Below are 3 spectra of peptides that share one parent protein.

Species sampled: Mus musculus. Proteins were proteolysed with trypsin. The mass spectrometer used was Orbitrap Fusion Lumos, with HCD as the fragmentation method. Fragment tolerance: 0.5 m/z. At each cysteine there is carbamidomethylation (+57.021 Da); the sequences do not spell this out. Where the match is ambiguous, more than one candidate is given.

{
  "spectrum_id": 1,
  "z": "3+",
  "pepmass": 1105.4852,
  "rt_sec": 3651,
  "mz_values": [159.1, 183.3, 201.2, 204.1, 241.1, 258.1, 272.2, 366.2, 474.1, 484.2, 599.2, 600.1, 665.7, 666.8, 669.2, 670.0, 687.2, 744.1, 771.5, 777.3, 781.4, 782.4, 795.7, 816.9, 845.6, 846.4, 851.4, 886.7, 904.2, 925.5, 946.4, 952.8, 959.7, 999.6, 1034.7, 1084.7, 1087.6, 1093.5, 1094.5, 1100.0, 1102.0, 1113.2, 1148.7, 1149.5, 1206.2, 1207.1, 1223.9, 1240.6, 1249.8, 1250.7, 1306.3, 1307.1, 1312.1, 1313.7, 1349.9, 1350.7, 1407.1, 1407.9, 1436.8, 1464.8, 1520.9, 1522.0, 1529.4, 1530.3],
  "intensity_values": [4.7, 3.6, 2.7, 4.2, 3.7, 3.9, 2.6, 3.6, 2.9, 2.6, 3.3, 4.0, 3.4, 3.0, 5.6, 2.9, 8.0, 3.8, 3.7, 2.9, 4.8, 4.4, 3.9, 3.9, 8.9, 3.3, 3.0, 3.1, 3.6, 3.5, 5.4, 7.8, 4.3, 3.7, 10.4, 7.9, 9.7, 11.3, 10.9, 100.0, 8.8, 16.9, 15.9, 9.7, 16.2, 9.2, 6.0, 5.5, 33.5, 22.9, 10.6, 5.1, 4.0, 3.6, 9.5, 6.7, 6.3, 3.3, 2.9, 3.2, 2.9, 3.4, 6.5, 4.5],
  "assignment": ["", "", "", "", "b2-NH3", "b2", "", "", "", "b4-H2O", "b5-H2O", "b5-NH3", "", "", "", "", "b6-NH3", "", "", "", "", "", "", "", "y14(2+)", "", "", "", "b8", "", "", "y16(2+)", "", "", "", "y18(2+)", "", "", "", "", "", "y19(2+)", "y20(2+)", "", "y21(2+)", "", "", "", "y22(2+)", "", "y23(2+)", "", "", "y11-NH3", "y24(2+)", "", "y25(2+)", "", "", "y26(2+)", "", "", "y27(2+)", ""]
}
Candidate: QEEDDSLSDAGTYTIETEAQDQEVEEARR [confident]

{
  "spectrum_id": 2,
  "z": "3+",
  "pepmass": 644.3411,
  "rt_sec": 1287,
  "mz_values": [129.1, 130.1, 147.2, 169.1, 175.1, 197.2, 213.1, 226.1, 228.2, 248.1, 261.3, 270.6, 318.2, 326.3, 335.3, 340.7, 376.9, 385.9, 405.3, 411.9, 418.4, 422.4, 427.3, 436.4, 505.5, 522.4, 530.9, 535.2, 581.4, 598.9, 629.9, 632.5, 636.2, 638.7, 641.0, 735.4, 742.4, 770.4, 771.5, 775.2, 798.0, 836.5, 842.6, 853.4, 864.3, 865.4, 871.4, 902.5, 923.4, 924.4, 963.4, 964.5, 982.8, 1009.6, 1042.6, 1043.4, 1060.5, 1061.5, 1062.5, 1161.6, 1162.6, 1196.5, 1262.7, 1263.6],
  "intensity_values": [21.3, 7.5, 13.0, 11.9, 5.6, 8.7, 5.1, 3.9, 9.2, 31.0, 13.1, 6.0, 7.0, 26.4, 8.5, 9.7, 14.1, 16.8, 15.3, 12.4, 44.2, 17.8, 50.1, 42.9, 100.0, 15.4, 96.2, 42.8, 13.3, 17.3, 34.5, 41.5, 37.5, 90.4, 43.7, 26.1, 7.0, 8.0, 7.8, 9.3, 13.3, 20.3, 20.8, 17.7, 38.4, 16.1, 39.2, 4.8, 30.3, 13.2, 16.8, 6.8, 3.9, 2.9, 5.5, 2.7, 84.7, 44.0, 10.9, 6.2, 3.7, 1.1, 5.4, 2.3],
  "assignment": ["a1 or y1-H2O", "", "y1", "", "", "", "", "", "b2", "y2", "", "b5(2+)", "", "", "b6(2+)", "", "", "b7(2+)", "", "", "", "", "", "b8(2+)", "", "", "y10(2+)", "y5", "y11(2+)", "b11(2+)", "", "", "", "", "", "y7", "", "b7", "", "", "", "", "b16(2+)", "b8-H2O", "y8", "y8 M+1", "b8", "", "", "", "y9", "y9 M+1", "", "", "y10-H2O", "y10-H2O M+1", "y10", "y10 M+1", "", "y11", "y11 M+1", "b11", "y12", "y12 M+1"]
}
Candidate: RAPSKETTPVETVSAETK [confident]

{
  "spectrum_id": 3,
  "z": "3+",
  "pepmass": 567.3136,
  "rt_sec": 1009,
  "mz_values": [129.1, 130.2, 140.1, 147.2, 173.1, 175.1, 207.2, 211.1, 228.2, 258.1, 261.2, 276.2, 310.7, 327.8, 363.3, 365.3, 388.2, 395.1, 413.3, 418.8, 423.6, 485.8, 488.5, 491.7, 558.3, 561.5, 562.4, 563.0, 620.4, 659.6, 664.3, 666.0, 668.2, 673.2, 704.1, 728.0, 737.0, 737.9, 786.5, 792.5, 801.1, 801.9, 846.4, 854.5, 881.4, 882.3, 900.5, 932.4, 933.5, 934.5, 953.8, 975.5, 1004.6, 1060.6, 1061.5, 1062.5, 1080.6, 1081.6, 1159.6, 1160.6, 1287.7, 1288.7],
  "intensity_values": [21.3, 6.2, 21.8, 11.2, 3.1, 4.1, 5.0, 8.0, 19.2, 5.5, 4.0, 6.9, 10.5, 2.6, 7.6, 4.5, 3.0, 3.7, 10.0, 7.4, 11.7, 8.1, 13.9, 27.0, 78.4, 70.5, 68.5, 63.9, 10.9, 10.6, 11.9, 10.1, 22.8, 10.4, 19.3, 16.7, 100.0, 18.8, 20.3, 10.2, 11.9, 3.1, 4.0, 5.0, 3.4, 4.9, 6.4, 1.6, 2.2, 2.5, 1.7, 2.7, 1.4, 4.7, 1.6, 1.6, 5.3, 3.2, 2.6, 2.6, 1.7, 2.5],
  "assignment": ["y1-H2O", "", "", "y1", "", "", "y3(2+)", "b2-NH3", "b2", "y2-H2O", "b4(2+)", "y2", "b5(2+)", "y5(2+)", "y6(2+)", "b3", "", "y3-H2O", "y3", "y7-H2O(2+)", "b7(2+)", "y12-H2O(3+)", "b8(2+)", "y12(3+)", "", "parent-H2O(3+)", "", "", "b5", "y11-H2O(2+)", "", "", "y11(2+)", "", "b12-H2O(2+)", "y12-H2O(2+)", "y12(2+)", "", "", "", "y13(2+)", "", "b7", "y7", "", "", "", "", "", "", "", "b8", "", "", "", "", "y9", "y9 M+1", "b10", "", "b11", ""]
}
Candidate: VQHRVPEEALKHEK [confident]

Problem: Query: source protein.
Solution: Centrosomal protein of 170 kDa protein B (Cep170b, Q80U49).